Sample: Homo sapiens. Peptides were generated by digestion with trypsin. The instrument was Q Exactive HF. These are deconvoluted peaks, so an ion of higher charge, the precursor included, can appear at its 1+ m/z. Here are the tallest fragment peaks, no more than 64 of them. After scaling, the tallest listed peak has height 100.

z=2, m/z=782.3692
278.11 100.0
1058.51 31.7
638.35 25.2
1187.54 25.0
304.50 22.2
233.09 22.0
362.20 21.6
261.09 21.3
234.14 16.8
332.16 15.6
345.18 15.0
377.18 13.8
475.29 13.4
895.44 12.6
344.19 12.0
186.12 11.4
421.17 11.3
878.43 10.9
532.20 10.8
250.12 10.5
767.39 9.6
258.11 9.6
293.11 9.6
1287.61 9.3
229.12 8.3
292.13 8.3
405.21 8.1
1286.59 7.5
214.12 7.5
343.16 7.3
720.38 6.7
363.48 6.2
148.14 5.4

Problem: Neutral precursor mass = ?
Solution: 1562.724 Da, found by subtracting 1.00728 from the m/z and multiplying the difference by 2.

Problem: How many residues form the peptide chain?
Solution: It contains 12 residues.

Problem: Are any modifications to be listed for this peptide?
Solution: None.

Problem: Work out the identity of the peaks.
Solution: 234.14 y2 +SK, 362.20 y3 +Q, 475.29 y4 +L, 638.35 y5 +Y, 767.39 y6 +E, 895.44 y7 +Q, 1058.51 y8 +Y, 1187.54 y9 +E, 278.11 b2 +YN, 377.18 b3 +V, 344.19 y3-H2O, 345.18 y3-NH3, 878.43 y7-NH3, 261.09 b2-NH3, 250.12 a2, 186.12 NV-CO internal, 214.12 NV internal, 229.12 VE internal, 258.11 QE internal, 292.13 YQ internal, 293.11 EY internal, 343.16 NVE internal, 405.21 YLQ internal, 421.17 EYQ internal

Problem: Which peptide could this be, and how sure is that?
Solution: YNVEYQEYLQSK (confident)

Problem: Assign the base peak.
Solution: The ion observed at m/z 278.11 is b2. It represents the first 2 residues (YN), charge 1+.

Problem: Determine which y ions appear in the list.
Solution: y2, y3, y4, y5, y6, y7, y8 and y9.